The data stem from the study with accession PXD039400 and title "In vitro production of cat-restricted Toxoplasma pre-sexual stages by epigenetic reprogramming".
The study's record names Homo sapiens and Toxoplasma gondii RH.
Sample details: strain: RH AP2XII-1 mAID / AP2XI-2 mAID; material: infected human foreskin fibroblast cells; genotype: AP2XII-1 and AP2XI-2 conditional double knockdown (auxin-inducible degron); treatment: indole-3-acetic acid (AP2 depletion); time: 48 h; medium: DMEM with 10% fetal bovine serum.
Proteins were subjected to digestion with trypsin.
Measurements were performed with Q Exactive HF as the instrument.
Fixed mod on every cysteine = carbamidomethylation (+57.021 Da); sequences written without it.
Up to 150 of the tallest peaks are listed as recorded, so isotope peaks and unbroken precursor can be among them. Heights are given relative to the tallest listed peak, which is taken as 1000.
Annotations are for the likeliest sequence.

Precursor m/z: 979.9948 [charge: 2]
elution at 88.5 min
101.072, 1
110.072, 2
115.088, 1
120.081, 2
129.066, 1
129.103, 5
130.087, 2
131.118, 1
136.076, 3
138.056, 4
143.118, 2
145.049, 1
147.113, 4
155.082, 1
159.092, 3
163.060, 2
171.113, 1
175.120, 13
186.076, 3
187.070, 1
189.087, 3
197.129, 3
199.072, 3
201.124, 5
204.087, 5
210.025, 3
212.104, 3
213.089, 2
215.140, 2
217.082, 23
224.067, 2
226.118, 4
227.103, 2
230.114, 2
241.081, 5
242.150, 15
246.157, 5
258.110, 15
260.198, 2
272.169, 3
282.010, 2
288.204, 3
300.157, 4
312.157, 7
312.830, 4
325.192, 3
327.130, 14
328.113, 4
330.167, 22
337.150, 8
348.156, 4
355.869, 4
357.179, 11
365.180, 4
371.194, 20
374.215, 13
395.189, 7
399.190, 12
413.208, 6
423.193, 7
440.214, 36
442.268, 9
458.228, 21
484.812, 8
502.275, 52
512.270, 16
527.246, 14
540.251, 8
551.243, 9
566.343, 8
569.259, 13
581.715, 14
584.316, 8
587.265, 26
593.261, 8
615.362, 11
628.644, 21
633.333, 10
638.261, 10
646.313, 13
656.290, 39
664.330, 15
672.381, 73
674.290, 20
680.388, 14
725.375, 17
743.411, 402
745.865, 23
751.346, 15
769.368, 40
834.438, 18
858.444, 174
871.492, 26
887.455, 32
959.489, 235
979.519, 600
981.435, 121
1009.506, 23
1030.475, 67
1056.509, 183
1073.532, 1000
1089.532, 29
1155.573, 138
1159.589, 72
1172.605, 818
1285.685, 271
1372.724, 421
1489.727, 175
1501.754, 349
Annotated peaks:
m/z 175.120: y1+ +R
m/z 246.157: y2+ +A
m/z 374.215: y3+ +Q
m/z 502.275: y4+ +Q
m/z 615.362: y5+ +L
m/z 672.381: y6+ +G
m/z 743.411: y7+ +A
m/z 858.444: y8+ +D
m/z 959.489: y9+ +T
m/z 1073.532: y10+ +N
m/z 1172.605: y11+ +V
m/z 1285.685: y12+ +L
m/z 1372.724: y13+ +S
m/z 1501.754: y14+ +E
m/z 217.082: b2+ +SE
m/z 330.167: b3+ +I
m/z 458.228: b4+ +Q
m/z 587.265: b5+ +E
m/z 674.290: b6+ +S
m/z 1056.509: y10-NH3+
m/z 1155.573: y11-NH3+
m/z 199.072: b2-H2O+
m/z 312.157: b3-H2O+
m/z 440.214: b4-H2O+
m/z 569.259: b5-H2O+
m/z 656.290: b6-H2O+
m/z 769.368: b7-H2O+
m/z 189.087: a2+
m/z 129.066: int AG
m/z 143.118: int GL-CO
m/z 171.113: int GL
m/z 187.070: int DA
m/z 201.124: int SL
m/z 230.114: int QE-CO
m/z 242.150: int IQ
m/z 258.110: int QE
m/z 357.179: int DAGL
m/z 371.194: int EIQ
m/z 101.072: immonium Q
Sequence: SEIQESLVNTDAGLQQAR (0.99)
Chemical formula: C80H135N25O32
Precursor mass error: +2.3 ppm
Backbone bonds with an ion: 16 of 17
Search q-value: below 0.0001
Protein: Uncharacterized protein (TGRH88_009470, A0A7J6KDV8)
Residues: 58-75
Protein's organism: Toxoplasma gondii
Neutral mass: 1957.975 Da
Order taken from the database: S1-E2